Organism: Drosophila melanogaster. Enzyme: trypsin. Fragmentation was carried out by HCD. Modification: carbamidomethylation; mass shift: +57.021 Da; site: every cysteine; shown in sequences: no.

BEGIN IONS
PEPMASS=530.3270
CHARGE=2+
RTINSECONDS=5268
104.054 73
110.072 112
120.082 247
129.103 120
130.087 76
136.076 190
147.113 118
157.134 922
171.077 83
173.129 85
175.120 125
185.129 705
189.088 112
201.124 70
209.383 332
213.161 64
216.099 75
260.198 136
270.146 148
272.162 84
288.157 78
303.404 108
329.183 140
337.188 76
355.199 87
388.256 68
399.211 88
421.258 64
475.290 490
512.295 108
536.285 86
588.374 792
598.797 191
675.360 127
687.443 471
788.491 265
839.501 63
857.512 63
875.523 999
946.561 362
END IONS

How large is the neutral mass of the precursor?
1058.639 Da, found by subtracting 1.00728 from the m/z and multiplying the difference by 2.

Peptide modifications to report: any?
No, there is none to report.

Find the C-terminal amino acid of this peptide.
K, lysine.

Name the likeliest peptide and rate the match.
LASTVISQLK [high, 99%]

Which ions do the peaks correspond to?
875.523 [y8] | 157.134 [a2] | 588.374 [y5] | 185.129 [b2] | 475.290 [y4] | 687.443 [y6] | 946.561 [y9] | 788.491 [y7] | 270.146 [internal STV-18] | 329.183 [internal ISQ] | 260.198 [y2] | 129.103 [y1-18] | 147.113 [y1] | 189.088 [internal ST] | 355.199 [b4-18] | 173.129 [internal TV-28] | 272.162 [b3] | 171.077 [internal ST-18] | 288.157 [internal STV] | 130.087 [y1-17] | 216.099 [internal SQ] | 201.124 [internal TV] | 388.256 [y3] | 213.161 [internal VI] | 857.512 [y8-18]

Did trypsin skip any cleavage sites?
Missed cleavages: none.

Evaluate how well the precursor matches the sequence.
Calculation gives m/z 530.3241, hence an error of +5.6 ppm.

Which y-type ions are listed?
y1, y2, y3, y4, y5, y6, y7, y8 and y9.

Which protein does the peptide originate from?
Leucine-rich PPR motif-containing protein, mitochondrial (bsf, Q9VJ86), residues 1296 to 1305.